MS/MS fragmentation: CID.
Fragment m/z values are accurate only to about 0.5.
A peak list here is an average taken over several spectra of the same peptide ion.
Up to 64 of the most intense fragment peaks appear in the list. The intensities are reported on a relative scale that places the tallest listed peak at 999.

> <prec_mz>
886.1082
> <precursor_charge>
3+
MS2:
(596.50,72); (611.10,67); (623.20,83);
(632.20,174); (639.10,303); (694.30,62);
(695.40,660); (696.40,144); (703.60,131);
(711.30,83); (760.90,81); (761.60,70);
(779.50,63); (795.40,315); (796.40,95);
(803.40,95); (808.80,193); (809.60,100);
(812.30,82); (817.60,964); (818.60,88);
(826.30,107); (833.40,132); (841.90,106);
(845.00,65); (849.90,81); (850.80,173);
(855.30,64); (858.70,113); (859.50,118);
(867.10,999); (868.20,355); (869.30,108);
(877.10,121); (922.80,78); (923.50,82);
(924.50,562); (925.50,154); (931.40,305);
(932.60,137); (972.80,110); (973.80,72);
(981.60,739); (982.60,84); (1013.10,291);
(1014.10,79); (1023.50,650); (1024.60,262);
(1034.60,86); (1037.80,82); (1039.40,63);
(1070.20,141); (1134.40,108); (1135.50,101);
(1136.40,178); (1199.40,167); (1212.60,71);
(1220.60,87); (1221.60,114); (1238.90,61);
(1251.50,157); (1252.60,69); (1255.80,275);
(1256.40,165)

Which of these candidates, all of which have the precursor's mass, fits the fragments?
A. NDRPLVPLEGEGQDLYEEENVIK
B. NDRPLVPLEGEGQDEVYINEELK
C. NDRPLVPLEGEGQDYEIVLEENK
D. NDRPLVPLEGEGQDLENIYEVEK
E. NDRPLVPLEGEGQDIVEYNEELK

Result: E, NDRPLVPLEGEGQDIVEYNEELK.

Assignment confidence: 0.99
Peak annotations: 596.50 -> b5 | 611.10 -> b11^2 | 632.20 -> y5 | 639.10 -> b12^2 | 694.30 -> b13-H2O^2 | 695.40 -> b6 | 696.40 -> b6+i | 703.60 -> b13^2 | 760.90 -> b14^2 | 795.40 -> y6 | 796.40 -> y6+i | 817.60 -> b15^2 | 867.10 -> b16^2 | 924.50 -> y7 | 925.50 -> y7+i | 931.40 -> b17^2 | 981.60 -> y17^2 | 1013.10 -> b18^2 | 1023.50 -> y8 | 1024.60 -> y8+i | 1034.60 -> b9 | 1070.20 -> b19^2 | 1134.40 -> b20^2 | 1136.40 -> y20^2 or y9 | 1199.40 -> b21^2 | 1220.60 -> b11 | 1251.50 -> y10 | 1252.60 -> y10+i | 1255.80 -> b22^2